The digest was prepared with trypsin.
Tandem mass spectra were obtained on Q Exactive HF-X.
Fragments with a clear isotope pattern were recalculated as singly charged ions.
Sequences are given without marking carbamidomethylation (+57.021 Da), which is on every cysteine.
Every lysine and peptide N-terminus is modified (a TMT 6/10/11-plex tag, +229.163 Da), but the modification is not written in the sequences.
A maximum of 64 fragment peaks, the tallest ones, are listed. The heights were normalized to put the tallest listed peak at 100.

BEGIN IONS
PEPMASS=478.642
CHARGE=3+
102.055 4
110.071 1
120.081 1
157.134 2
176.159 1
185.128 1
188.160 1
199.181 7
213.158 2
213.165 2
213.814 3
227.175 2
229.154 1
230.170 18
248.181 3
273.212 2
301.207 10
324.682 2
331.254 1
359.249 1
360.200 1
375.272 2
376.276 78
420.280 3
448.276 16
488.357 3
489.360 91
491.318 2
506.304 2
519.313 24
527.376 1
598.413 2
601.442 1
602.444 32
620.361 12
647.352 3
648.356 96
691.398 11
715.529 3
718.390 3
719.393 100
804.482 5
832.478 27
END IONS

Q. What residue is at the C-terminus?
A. K (lysine).

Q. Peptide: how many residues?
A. 9 residues in total.

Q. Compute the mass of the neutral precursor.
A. Subtract 1.00728 from the m/z and multiply the result by 3: 1432.904 Da.

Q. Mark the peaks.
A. immonium E (102.055), immonium F (120.081), AL-CO internal (157.134), AL internal (185.128), LL-CO internal (199.181), LL internal (227.175), cleaved tag (230.170), a1 (273.212), b1 (301.207), y1-NH3 (359.249), y1 (376.276), a2 (420.280), b2 (448.276), y2 (489.360), a3 (491.318), b3 (519.313), y3 (602.444), a4 (620.361), b4 (648.356), a5 (691.398), y4 (715.529), b5 (719.393), a6 (804.482), b6 (832.478)

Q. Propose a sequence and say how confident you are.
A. AFAEALLLK
How sure: confident, 99%

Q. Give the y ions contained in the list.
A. y1, y2, y3 and y4.

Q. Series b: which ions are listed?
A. b1, b2, b3, b4, b5 and b6.

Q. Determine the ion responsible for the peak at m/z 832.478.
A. The peak at m/z 832.478 is assigned to b6, which represents the first 6 residues (AFAEAL), charge 1+.